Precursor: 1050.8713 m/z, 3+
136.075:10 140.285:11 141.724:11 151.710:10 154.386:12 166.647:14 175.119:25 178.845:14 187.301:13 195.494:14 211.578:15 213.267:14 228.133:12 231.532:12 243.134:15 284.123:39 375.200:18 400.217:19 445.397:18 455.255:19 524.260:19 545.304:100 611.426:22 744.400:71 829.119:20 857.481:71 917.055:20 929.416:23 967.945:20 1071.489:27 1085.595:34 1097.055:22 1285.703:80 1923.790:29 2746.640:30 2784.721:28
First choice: IEAAGAETGEAAPADLQAAQSLEVLAQGLAER
Confidence in the match: 90%
Calculated monoisotopic mass: 3149.5841 Da
Explained intensity: 56%
Backbone bonds with an ion: 10 of 31
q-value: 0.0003
Protein's organism: Candidatus Thiodictyon
Precursor neutral mass: 3149.592 Da
Fragment ions: {"545.304": "y5", "1285.703": "y12", "857.481": "y8", "744.400": "y7", "284.123": "int PAD", "1085.595": "y10", "1071.489": "b12", "175.119": "y1", "929.416": "b10", "400.217": "int AQSL", "375.200": "y3", "243.134": "b2"}

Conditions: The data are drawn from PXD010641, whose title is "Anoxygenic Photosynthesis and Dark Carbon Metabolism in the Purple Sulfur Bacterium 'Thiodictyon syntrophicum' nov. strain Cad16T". Sample from Candidatus Thiodictyon syntrophicum str. Cad16. Experimental condition: strain: Cad16T; genome: GCA_002813775.1; material: cells from in situ dialysis bag culture; medium: autotrophic Pfennig's medium II; setting: Lake Cadagno chemocline, in situ. Proteolysis: trypsin. The instrument was Q Exactive, and the fragmentation method was HCD.